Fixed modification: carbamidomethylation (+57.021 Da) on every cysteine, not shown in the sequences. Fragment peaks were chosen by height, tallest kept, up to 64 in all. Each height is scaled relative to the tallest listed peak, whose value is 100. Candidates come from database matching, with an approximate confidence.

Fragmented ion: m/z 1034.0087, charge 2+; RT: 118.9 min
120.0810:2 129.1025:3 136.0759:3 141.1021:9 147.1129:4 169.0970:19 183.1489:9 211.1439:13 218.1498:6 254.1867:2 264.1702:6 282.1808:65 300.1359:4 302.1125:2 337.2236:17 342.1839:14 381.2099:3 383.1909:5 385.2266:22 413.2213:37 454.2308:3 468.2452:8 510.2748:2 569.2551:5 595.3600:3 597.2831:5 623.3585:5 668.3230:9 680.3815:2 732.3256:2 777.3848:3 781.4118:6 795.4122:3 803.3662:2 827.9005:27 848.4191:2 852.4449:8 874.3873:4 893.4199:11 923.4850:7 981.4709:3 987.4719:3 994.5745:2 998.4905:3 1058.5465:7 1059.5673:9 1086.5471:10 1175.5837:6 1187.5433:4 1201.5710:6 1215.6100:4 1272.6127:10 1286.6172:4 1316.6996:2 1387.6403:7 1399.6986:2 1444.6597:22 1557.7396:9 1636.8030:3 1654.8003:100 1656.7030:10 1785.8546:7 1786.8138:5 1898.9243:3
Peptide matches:
1. APLMPLGDADYAALAESYAK, probability 0.99
Modifications: none; Formula: C93H143N21O30S; Mass error: -0.1 ppm; Explained intensity: 85%; Backbone bonds with an ion: 19 of 19; Observed mass: 2066.003 Da; Stretches of unproven order: none
Interpreted peaks:
ion	m/z
y16	1654.8003
b3	282.1808
b4	413.2213
y16^2	827.9005
y14	1444.6597
a4	385.2266
b2	169.0970
int PLM	342.1839
int PL	211.1439
y17^2	893.4199
y10	1086.5471
y12	1272.6127
int PL-CO	183.1489
y15	1557.7396
a2	141.1021
y6	668.3230
y8	852.4449
y4	468.2452
y17	1785.8546
y13	1387.6403
y9	923.4850
b3-H2O	264.1702
y11	1201.5710
y7	781.4118
y2	218.1498
b6	623.3585
y5	597.2831
int PLGD	383.1909
int PLGDAD	569.2551
b13	1286.6172
y1	147.1129
b8	795.4122
a6	595.3600
y18	1898.9243
y19^2	998.4905
y16-H2O	1636.8030
y3	381.2099
int PLGDA	454.2308
y1-H2O	129.1025
b10	981.4709
imm Y	136.0759
b5	510.2748
b7	680.3815
b14	1399.6986
a3	254.1867

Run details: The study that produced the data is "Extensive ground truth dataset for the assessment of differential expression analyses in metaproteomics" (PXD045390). The peptides come from proteins digested with trypsin. MS instrument: Orbitrap Exploris 480 | fragmentation: HCD.